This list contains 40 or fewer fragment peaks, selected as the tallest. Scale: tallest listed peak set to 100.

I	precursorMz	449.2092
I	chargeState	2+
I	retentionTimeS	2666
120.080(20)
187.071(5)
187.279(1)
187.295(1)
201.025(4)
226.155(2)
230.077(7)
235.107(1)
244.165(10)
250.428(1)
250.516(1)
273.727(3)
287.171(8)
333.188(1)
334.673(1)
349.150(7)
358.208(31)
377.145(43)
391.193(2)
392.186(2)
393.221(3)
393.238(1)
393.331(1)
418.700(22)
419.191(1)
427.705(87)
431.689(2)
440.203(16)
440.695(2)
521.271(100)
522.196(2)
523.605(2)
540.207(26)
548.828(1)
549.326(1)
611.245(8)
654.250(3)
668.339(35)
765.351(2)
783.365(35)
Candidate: (+43.01)-ADFYNPK
Reliability: fairly high
Modifications: carbamylation on the N-terminus | Calculated monoisotopic mass: 896.4028 Da | Precursor error: +1.1 ppm | Explained intensity: 68% | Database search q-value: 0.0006 | Measured neutral mass: 896.404 Da
Annotation:
mz,ion
521.271,y4
377.145,b3
783.365,y6
668.339,y5
358.208,y3
540.207,b4
120.080,immonium F
440.203,parent-18^2
244.165,y2
349.150,a3
230.077,b2
654.250,b5
522.196,b4-18
392.186,y6^2
440.695,parent-17^2
765.351,y6-18
226.155,y2-18
334.673,y5^2

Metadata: Peptides were generated by digestion with trypsin. For these measurements the instrument was LTQ Orbitrap and fragmentation was done by CID.